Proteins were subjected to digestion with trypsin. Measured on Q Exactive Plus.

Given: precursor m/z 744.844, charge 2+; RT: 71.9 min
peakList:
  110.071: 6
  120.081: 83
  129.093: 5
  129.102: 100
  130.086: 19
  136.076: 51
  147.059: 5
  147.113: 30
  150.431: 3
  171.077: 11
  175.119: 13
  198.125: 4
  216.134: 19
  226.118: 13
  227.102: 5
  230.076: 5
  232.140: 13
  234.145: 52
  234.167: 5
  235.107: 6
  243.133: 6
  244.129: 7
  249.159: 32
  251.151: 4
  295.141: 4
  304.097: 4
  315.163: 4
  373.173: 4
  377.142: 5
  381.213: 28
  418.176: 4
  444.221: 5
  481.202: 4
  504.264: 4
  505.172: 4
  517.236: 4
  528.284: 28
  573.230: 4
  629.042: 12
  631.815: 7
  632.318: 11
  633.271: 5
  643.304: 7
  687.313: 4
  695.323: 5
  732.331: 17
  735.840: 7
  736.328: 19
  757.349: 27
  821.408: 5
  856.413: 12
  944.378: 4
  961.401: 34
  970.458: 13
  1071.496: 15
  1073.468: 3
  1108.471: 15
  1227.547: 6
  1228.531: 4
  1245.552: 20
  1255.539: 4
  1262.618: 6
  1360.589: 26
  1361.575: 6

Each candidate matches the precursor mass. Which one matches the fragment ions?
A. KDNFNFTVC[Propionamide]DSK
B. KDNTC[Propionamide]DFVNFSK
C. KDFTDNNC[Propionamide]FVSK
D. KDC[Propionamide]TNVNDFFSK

D

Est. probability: 90%
Fragment ions:
* 120.081 = immonium F
* 129.102 = y1-H2O
* 130.086 = y1-NH3
* 147.113 = y1
* 216.134 = a2
* 226.118 = b2-H2O
* 227.102 = b2-NH3
* 230.076 = internal ND
* 234.145 = y2
* 235.107 = internal FS
* 244.129 = b2
* 295.141 = internal FF
* 377.142 = internal NDF
* 381.213 = y3
* 418.176 = b3
* 481.202 = b8++
* 505.172 = internal DC[Propionamide]TN
* 528.284 = y4
* 633.271 = b5
* 643.304 = y5
* 732.331 = b6
* 735.840 = p-H2O++
* 736.328 = p-NH3++
* 757.349 = y6
* 856.413 = y7
* 944.378 = b8-NH3
* 961.401 = b8
* 970.458 = y8
* 1071.496 = y9
* 1108.471 = b9
* 1227.547 = y10-H2O
* 1228.531 = y10-NH3
* 1245.552 = y10
* 1255.539 = b10
* 1360.589 = y11